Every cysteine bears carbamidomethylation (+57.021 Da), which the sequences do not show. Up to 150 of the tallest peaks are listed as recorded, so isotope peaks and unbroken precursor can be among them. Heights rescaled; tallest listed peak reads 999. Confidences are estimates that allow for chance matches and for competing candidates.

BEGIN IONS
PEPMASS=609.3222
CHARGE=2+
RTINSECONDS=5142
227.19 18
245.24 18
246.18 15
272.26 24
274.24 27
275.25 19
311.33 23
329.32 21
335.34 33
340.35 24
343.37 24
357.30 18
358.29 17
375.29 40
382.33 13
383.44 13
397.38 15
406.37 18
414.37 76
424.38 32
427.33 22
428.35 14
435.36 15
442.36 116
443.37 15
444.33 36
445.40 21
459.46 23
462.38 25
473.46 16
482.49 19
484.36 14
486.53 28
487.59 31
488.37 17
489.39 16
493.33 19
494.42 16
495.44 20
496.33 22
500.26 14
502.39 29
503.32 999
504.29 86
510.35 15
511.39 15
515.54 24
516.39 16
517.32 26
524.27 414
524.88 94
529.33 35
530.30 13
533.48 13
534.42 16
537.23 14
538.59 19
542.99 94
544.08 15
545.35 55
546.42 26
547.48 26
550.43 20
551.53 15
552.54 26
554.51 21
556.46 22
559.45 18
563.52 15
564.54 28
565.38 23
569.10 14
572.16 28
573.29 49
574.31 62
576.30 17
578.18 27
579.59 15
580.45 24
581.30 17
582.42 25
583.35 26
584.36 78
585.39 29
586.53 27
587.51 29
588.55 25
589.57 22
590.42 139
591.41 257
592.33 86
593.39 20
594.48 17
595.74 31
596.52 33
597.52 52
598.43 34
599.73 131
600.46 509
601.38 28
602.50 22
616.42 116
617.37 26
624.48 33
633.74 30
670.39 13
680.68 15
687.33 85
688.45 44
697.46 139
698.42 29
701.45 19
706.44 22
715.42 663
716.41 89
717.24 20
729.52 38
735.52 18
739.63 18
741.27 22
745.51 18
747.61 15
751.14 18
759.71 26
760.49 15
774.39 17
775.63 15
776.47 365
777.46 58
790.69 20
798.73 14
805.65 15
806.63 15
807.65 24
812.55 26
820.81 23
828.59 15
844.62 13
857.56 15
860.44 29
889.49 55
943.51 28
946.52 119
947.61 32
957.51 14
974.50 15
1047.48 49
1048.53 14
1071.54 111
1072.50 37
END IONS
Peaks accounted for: y4 = 503.32, y5 +I = 616.42, y6 +C = 776.47, y7 +L = 889.49, y8 +G = 946.52, y9 +T = 1047.48, y9(2+) = 524.27, b3 +GIT = 272.26, b4 +G = 329.32, b5 +L = 442.36, b7 +CI = 715.42, b8 +P = 812.55, b9 +M = 943.51, b10 +Q = 1071.54, b5-H2O = 424.38, b6-H2O = 584.36, b7-H2O = 697.46, prec-H2O(2+) = 600.46, b5 13C = 443.37, y4 13C = 504.29, b6-H2O 13C = 585.39, y5 13C = 617.37, b7-H2O 13C = 698.42, b7 13C = 716.41, y6 13C = 777.46, y8 13C = 947.61, y9 13C = 1048.53, b10 13C = 1072.50
Top hit: GITGLCIPMQK [very strong]
Formula: C52H92N14O15S2
Calculated monoisotopic mass: 1216.6308 Da
Explained intensity: 55%
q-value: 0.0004
Neutral mass: 1216.630 Da

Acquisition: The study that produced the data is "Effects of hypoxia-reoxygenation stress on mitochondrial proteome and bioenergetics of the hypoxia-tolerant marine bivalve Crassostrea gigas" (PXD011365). Biological source: Magallana gigas. Experimental condition: material: gill mitochondria; extract: phosphoprotein-enriched mitochondrial proteins. Cleavage enzyme: trypsin. The fragmentation method was CID. Fragment masses are of low resolution, good to about 0.5 m/z.